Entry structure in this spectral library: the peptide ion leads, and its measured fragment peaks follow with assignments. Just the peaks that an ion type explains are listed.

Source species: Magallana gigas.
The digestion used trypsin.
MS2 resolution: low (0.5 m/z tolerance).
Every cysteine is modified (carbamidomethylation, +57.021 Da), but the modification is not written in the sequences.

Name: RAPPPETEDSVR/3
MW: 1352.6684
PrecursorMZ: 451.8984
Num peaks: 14
211.7 4 b4(2+)
228.3 4 b2
324.8 4 b6(2+)
353.8 7 y6(2+)
375.4 3 b7(2+)
422.3 6 b4
430.8 14 b8-H2O(2+)
440.2 100 b8(2+)
476.3 8 y4
605.3 4 y5
648.4 4 b6
706.4 5 y6
817.4 5 y7-H2O
914.4 5 y8-H2O
Posterior probability: 0.99